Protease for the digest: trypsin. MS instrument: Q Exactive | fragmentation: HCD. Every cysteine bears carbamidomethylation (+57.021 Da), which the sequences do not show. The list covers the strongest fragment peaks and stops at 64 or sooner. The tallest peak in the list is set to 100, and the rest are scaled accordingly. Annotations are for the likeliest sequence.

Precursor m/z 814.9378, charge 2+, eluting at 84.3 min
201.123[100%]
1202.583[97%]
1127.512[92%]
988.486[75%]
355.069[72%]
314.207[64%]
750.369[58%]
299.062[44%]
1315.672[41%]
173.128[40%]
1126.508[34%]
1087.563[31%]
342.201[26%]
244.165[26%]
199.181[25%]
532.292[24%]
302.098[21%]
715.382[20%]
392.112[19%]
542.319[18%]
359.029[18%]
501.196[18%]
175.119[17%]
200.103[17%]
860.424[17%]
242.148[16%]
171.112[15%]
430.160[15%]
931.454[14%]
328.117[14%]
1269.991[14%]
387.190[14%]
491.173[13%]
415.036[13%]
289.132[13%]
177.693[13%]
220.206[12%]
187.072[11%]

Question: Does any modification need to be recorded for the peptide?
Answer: No reportable modification.

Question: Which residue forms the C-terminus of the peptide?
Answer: K, lysine.

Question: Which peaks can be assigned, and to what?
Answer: 244.165 y(2); 532.292 y(4); 860.424 y(7); 988.486 y(9); 1087.563 y(10); 1202.583 y(11); 1315.672 y(12); 201.123 b(2); 314.207 b(3); 542.319 b(5); 173.128 a(2); 289.132 int. CK; 342.201 int. LID

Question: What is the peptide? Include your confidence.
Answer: TVLIDVGANVDCKPK
ID confidence: 99%
Likely interfering peptide: DGEQAPGFSMTTEEK [z=2] - 302.098 b(3); 430.160 b(4); 501.196 b(5); 1126.508 y(10)